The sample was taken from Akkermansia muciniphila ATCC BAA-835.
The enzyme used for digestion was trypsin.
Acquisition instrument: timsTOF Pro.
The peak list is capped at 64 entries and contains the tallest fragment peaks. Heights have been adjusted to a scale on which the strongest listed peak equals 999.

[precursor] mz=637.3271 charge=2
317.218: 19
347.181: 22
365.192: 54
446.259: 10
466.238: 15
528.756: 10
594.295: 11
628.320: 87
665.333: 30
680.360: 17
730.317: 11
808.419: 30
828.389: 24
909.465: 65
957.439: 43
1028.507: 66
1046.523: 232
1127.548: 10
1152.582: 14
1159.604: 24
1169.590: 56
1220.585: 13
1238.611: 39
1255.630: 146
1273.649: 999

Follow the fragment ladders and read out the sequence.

The precursor at m/z 637.3271, charge 2+, has a neutral mass of 1272.640 Da.

The y series goes from the C-terminus, and its starting value is water plus a proton (19.018):
y(n) 317.218: +298.200 = an open gap
y(n) 446.259: +129.041 = E
y(n) 680.360: +234.101 = tentatively A + Y, or F + S, or H + P, order unknown
y(n) 808.419: +128.059 = Q
y(n) 909.465: +101.046 = T
y(n) 1046.523: +137.058 = H
y(n) 1159.604: +113.081 = L/I
MH+ minus the last y ion: 114.04 = N

b series | from N-terminus | start H+ (1.007):
b(n) 365.192: +364.185 = an open gap
b(n) 466.238: +101.046 = T
b(n) 594.295: +128.057 = Q
b(n) 665.333: +71.038 = A
b(n) 828.389: +163.056 = Y
b(n) 957.439: +129.050 = E
b(n) 1127.548: +170.109 = tentatively A + V, or G + L/I, order unknown
The last b ion falls 128.09 short of MH+ minus water, which corresponds to K

Reading, N- to C-terminus: NLHTQAYE[170.109 Da]K (unresolved stretches are given as masses). Any L could be I.

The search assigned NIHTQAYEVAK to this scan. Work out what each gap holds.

- VA: calculated 170.106, observed 170.109
Peptide mass: 1272.646 Da (calculated).

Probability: 99%
Peak annotations: 317.218 y3, 446.259 y4, 680.360 y6, 808.419 y7, 909.465 y8, 1046.523 y9, 1159.604 y10, 365.192 b3, 466.238 b4, 594.295 b5, 665.333 b6, 828.389 b7, 957.439 b8, 528.756 b9(2+), 1127.548 b10, 1028.507 y9-18, 347.181 b3-18, 628.320 precursor-18(2+), 1273.649 precursor